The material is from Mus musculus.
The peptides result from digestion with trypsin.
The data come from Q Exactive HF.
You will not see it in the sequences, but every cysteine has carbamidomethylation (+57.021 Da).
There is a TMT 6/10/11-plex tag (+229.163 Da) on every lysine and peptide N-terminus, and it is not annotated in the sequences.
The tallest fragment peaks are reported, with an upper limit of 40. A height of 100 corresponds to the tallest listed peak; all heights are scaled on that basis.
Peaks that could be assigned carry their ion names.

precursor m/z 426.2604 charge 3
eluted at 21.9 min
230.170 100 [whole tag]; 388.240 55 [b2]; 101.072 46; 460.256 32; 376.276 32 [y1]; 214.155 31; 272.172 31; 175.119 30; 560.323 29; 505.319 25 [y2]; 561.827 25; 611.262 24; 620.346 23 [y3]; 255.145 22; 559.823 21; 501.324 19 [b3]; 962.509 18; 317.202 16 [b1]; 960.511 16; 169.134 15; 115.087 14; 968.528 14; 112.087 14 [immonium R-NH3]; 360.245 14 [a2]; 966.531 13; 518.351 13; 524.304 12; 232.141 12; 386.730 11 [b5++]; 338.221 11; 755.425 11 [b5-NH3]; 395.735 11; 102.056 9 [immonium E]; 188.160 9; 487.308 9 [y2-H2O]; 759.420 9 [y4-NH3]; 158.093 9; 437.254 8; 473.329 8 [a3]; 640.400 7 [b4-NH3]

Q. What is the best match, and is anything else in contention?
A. SALRDEK (99%)

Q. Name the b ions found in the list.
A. b1, b2, b3 and b5.

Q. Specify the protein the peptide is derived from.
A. Acyl-coenzyme A thioesterase 2, mitochondrial (Acot2, Q9QYR9), residues 77 to 83.

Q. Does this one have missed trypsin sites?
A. 1 missed: after R4.